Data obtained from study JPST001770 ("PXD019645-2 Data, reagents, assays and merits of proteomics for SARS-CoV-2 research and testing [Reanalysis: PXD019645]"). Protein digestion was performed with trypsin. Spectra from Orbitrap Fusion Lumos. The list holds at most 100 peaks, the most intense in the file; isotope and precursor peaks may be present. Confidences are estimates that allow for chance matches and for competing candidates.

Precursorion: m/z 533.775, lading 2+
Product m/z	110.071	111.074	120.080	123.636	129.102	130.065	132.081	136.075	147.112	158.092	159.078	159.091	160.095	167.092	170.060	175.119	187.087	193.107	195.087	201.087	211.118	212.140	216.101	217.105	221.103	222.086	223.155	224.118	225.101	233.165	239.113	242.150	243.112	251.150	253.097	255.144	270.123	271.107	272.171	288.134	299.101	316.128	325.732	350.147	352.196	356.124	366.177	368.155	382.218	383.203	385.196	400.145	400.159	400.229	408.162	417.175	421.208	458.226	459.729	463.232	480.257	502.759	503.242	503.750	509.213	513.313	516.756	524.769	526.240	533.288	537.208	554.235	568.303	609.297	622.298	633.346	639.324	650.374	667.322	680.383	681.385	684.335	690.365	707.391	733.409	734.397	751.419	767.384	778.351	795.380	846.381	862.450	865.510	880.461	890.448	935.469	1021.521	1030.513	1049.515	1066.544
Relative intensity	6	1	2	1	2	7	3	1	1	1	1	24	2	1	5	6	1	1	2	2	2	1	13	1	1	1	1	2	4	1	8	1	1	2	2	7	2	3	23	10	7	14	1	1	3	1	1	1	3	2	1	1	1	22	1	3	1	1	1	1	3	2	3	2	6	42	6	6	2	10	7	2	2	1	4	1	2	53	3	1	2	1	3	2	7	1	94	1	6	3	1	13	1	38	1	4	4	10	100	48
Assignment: WETHLQPR (high)
Share of listed intensity explained: 65%; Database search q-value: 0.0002; Precursor neutral mass: 1065.535 Da
Fragment annotation: y1 175.119, y2 272.171, y3 400.229, y4 513.313, y5 650.374, y6 751.419, y7 880.461, b2 316.128, b3 417.175, b4 554.235, b5 667.322, b6 795.380, y1-NH3 158.092, y2-NH3 255.144, y3-H2O 382.218, y3-NH3 383.203, y5-NH3 633.346, y6-H2O 733.409, y6-NH3 734.397, y7-H2O 862.450, b6-NH3 778.351, a2 288.134, a4 526.240, a5 639.324, a6 767.384, precursor-H2O++ 524.769, precursor 1066.544, int. TH-CO 211.118, int. TH-H2O 221.103, int. HL-CO 223.155, int. TH 239.113, int. LQ 242.150, int. HL 251.150, int. ETH-H2O 350.147, int. THL 352.196, int. ETH 368.155, int. THLQ 480.257, imm H 110.071, imm W 159.091, imm H 13C 111.074, imm W 13C 160.095